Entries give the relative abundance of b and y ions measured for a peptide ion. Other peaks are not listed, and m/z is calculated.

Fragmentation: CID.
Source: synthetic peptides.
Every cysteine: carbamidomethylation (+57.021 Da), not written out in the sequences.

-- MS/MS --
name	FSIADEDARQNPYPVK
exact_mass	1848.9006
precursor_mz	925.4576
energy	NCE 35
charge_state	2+
|No.|m/z|height (%)|ion|
|-----|-----|-----|-----|
|1|343.234|39|y3|
|2|348.192|1|b3|
|3|419.229|3|b4|
|4|501.280|12|y8^2+|
|5|506.297|9|y4|
|6|534.256|6|b5|
|7|536.799|14|y9^2+|
|8|567.265|7|b10^2+|
|9|594.312|3|y10^2+|
|10|603.350|29|y5|
|11|624.286|9|b11^2+|
|12|658.833|31|y11^2+|
|13|663.298|4|b6|
|14|672.813|10|b12^2+|
|15|716.347|23|y12^2+|
|16|717.393|31|y6|
|17|754.344|14|b13^2+|
|18|802.871|16|b14^2+|
|19|808.407|16|y14^2+|
|20|845.452|17|y7|
|21|849.362|17|b8|
|22|851.923|44|y15^2+|
|23|852.405|31|b15^2+|
|24|1001.553|29|y8|
|25|1005.464|8|b9|
|26|1072.590|60|y9|
|27|1133.522|33|b10|
|28|1187.617|4|y10|
|29|1247.565|54|b11|
|30|1316.659|17|y11|
|31|1344.618|9|b12|
|32|1431.686|10|y12|
|33|1502.723|8|y13|
|34|1507.681|100|b13|
|35|1604.734|1|b14|
|36|1615.807|1|y14|
|37|1702.839|11|y15|
|38|1703.802|10|b15|

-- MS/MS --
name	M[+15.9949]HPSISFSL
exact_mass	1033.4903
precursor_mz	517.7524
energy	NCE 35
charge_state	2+
|No.|m/z|height (%)|ion|
|-----|-----|-----|-----|
|1|219.134|49|y2|
|2|235.097|9|b4^2+|
|3|285.102|6|b2|
|4|335.155|1|b6^2+|
|5|366.202|14|y3|
|6|408.689|7|b7^2+|
|7|452.205|100|b8^2+|
|8|453.234|47|y4|
|9|469.186|2|b4|
|10|566.318|2|y5|
|11|582.270|38|b5|
|12|653.350|1|y6|
|13|669.302|25|b6|
|14|750.403|8|y7|
|15|816.371|81|b7|
|16|887.462|1|y8|
|17|903.403|48|b8|

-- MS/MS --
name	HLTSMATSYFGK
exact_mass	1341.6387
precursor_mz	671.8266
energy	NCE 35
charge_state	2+
|No.|m/z|height (%)|ion|
|-----|-----|-----|-----|
|1|204.134|1|y2|
|2|251.150|33|b2|
|3|321.157|1|b6^2+|
|4|351.203|4|y3|
|5|352.198|5|b3|
|6|371.681|1|b7^2+|
|7|415.197|1|b8^2+|
|8|439.230|1|b4|
|9|496.231|1|y9^2+|
|10|514.266|4|y4|
|11|570.263|3|b10^2+|
|12|570.270|3|b5|
|13|601.298|4|y5|
|14|603.297|1|y11^2+|
|15|641.308|5|b6|
|16|702.346|6|y6|
|17|742.355|2|b7|
|18|773.383|10|y7|
|19|829.387|3|b8|
|20|904.423|5|y8|
|21|991.455|19|y9|
|22|992.451|11|b9|
|23|1092.503|100|y10|
|24|1139.519|5|b10|
|25|1196.541|2|b11|
|26|1205.587|14|y11|

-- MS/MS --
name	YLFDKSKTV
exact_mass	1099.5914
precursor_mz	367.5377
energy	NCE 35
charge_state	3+
|No.|m/z|height (%)|ion|
|-----|-----|-----|-----|
|1|118.086|1|y1|
|2|217.634|1|y4^2+|
|3|219.134|1|y2|
|4|277.155|13|b2|
|5|281.682|4|y5^2+|
|6|334.176|1|b5^2+|
|7|339.195|3|y6^2+|
|8|347.229|2|y3|
|9|377.692|1|b6^2+|
|10|412.729|100|y7^2+|
|11|424.223|1|b3|
|12|434.261|4|y4|
|13|441.740|1|b7^2+|
|14|469.271|30|y8^2+|
|15|492.263|2|b8^2+|
|16|539.250|1|b4|
|17|562.356|1|y5|
|18|667.345|1|b5|
|19|677.383|1|y6|
|20|754.377|1|b6|
|21|824.451|1|y7|

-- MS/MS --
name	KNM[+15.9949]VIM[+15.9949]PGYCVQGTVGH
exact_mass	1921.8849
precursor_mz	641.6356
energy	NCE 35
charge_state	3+
|No.|m/z|height (%)|ion|
|-----|-----|-----|-----|
|1|195.594|1|b3^2+|
|2|207.111|1|y4^2+|
|3|213.098|3|y2|
|4|243.145|2|b2|
|5|245.128|2|b4^2+|
|6|299.651|2|y6^2+|
|7|301.670|1|b5^2+|
|8|312.167|4|y3|
|9|349.185|3|y7^2+|
|10|375.188|11|b6^2+|
|11|390.181|2|b3|
|12|413.214|6|y4|
|13|429.200|9|y8^2+|
|14|452.225|16|b8^2+|
|15|470.236|32|y5|
|16|489.249|6|b4|
|17|510.732|10|y9^2+|
|18|533.757|35|b9^2+|
|19|539.243|4|y10^2+|
|20|587.769|100|y11^2+|
|21|598.294|34|y6|
|22|602.333|32|b5|
|23|613.772|32|b10^2+|
|24|661.287|37|y12^2+|
|25|663.306|33|b11^2+|
|26|697.363|29|y7|
|27|717.829|3|y13^2+|
|28|727.335|44|b12^2+|
|29|749.368|59|b6|
|30|755.846|9|b13^2+|
|31|767.363|2|y14^2+|
|32|806.370|10|b14^2+|
|33|855.904|13|b15^2+|
|34|857.393|41|y8|
|35|884.415|12|b16^2+|
|36|897.902|18|y16^2+|
|37|903.443|9|b8|
|38|1020.457|9|y9|
|39|1066.506|6|b9|
|40|1077.478|1|y10|
|41|1174.531|11|y11|
|42|1226.537|2|b10|
|43|1325.605|2|b11|

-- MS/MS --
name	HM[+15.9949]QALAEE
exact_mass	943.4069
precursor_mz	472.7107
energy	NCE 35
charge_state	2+
|No.|m/z|height (%)|ion|
|-----|-----|-----|-----|
|1|148.060|24|y1|
|2|277.103|31|y2|
|3|285.102|1|b2|
|4|299.144|1|b5^2+|
|5|334.663|8|b6^2+|
|6|348.140|41|y3|
|7|399.184|48|b7^2+|
|8|413.160|2|b3|
|9|461.224|12|y4|
|10|484.197|10|b4|
|11|532.261|2|y5|
|12|597.281|71|b5|
|13|668.318|82|b6|
|14|797.361|100|b7|
|15|807.355|1|y7|

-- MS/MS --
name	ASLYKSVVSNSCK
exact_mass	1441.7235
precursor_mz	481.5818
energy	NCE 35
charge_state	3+
|No.|m/z|height (%)|ion|
|-----|-----|-----|-----|
|1|147.113|1|y1|
|2|159.076|7|b2|
|3|272.160|2|b3|
|4|282.163|1|b5^2+|
|5|298.129|13|y5^2+|
|6|307.143|1|y2|
|7|325.679|1|b6^2+|
|8|347.663|13|y6^2+|
|9|375.213|4|b7^2+|
|10|394.175|6|y3|
|11|397.197|1|y7^2+|
|12|424.747|12|b8^2+|
|13|435.224|3|b4|
|14|440.713|1|y8^2+|
|15|468.263|6|b9^2+|
|16|504.761|6|y9^2+|
|17|508.218|11|y4|
|18|525.285|1|b10^2+|
|19|563.319|2|b5|
|20|586.292|26|y10^2+|
|21|595.250|38|y5|
|22|642.834|100|y11^2+|
|23|648.816|1|b12^2+|
|24|650.351|1|b6|
|25|686.350|13|y12^2+|
|26|694.319|8|y6|
|27|749.419|16|b7|
|28|793.387|1|y7|
|29|848.488|8|b8|
|30|880.419|1|y8|
|31|935.520|1|b9|
|32|1008.514|1|y9|
|33|1049.563|1|b10|

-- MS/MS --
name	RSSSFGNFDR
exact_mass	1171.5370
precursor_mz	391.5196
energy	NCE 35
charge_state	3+
|No.|m/z|height (%)|ion|
|-----|-----|-----|-----|
|1|122.574|1|b2^2+|
|2|166.090|1|b3^2+|
|3|175.119|9|y1|
|4|219.111|22|y3^2+|
|5|244.140|3|b2|
|6|276.132|49|y4^2+|
|7|283.140|42|b5^2+|
|8|290.146|43|y2|
|9|304.643|79|y5^2+|
|10|311.651|63|b6^2+|
|11|331.172|4|b3|
|12|368.672|59|b7^2+|
|13|378.177|34|y6^2+|
|14|418.204|81|b4|
|15|437.214|100|y3|
|16|442.206|41|b8^2+|
|17|465.209|4|y8^2+|
|18|499.720|5|b9^2+|
|19|551.257|44|y4|
|20|565.273|83|b5|
|21|608.279|57|y5|
|22|622.294|31|b6|
|23|736.337|9|b7|
|24|755.347|1|y6|
|25|842.379|1|y7|
|26|929.411|1|y8|

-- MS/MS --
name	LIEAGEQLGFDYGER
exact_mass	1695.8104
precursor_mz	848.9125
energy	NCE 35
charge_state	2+
|No.|m/z|height (%)|ion|
|-----|-----|-----|-----|
|1|304.162|3|y2|
|2|356.218|10|b3|
|3|361.183|24|y3|
|4|422.185|1|y7^2+|
|5|427.255|9|b4|
|6|484.277|6|b5|
|7|524.246|100|y4|
|8|542.757|2|y9^2+|
|9|613.319|19|b6|
|10|635.789|4|y11^2+|
|11|639.273|80|y5|
|12|671.307|15|y12^2+|
|13|735.828|92|y13^2+|
|14|741.378|46|b7|
|15|786.342|53|y6|
|16|792.370|8|y14^2+|
|17|843.363|96|y7|
|18|854.462|9|b8|
|19|911.483|30|b9|
|20|956.447|83|y8|
|21|1058.552|42|b10|
|22|1084.506|52|y9|
|23|1173.579|31|b11|
|24|1213.548|23|y10|
|25|1270.570|48|y11|
|26|1336.642|19|b12|
|27|1341.607|47|y12|
|28|1393.663|4|b13|
|29|1470.650|14|y13|
|30|1522.706|11|b14|
|31|1583.734|1|y14|